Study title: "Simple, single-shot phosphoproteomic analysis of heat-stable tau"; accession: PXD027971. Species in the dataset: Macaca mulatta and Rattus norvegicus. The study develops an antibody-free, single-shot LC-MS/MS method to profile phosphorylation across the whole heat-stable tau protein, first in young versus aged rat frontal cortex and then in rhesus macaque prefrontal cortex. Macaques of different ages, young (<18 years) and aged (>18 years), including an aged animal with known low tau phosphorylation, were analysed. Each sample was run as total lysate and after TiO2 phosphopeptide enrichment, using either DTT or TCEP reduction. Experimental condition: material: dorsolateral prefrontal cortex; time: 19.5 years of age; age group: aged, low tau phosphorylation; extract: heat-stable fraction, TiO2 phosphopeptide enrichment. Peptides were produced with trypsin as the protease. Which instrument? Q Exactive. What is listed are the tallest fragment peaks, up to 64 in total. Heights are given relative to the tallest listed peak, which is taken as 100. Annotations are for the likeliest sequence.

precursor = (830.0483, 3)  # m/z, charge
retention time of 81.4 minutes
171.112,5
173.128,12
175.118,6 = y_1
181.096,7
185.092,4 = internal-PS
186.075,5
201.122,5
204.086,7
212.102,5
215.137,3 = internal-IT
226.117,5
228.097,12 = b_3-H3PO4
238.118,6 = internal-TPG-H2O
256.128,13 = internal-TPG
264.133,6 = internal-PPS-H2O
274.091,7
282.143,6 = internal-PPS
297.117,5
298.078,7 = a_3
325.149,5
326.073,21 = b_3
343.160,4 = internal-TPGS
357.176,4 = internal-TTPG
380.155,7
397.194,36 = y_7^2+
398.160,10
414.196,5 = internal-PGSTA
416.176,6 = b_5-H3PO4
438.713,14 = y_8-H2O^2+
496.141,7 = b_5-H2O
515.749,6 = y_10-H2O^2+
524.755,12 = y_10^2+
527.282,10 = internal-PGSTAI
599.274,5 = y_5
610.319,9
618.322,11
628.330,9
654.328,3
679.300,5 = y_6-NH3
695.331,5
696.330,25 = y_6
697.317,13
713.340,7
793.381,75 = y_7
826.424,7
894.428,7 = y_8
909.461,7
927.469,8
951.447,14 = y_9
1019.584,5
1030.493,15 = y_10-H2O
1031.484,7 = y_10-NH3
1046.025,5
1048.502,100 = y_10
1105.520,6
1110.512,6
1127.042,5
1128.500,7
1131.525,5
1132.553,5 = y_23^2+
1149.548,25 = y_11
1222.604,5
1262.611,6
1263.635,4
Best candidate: S[+79.9663]GTSTPTTPGSTAITPGTPPSYSSR
Estimated probability: 0.45
Next best: SGT[+79.9663]STPTTPGSTAITPGTPPSYSSR 0.25; SGTST[+79.9663]PTTPGSTAITPGTPPSYSSR 0.15; SGTS[+79.9663]TPTTPGSTAITPGTPPSYSSR 0.05